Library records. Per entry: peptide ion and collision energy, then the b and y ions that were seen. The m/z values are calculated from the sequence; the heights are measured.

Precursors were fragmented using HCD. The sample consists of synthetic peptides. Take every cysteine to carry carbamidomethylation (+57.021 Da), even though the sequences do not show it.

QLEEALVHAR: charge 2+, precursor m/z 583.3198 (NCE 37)
175.119	34	y1
242.150	15	b2
246.156	22	y2
298.187	2	y5²⁺
333.706	3	y6²⁺
371.193	8	b3
383.215	56	y3
398.227	1	y7²⁺
462.749	2	y8²⁺
482.283	55	y4
595.367	47	y5
666.405	62	y6
795.447	63	y7
924.490	100	y8
991.521	1	b9
1037.574	12	y9

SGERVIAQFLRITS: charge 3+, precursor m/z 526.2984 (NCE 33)
106.050	15	y1
145.061	6	b2
207.098	10	y2
215.606	2	b4²⁺
265.140	6	b5²⁺
320.182	1	y3
321.682	10	b6²⁺
357.201	13	b7²⁺
368.721	4	y6²⁺
421.230	6	b8²⁺
430.204	19	b4
476.283	27	y4
494.764	1	b9²⁺
529.273	63	b5
589.367	66	y5
629.357	35	b11²⁺
642.357	58	b6
652.396	3	y11²⁺
685.899	11	b12²⁺
713.394	52	b7
716.917	6	y12²⁺
736.435	100	y6
745.428	9	y13²⁺
841.453	31	b8
864.494	25	y7
935.531	15	y8
988.521	4	b9

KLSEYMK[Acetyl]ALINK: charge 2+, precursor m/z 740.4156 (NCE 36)
147.113	44	y1
242.186	17	b2
261.156	100	y2
329.218	5	b3
374.240	27	y3
430.257	5	y7²⁺
461.739	12	b7²⁺
487.324	29	y4
497.257	5	b8²⁺
558.361	22	y5
621.324	7	b5
728.466	20	y6
859.507	15	y7
922.470	27	b7
993.507	63	b8
1022.570	12	y8
1106.591	44	b9
1219.676	5	b10
1238.645	29	y10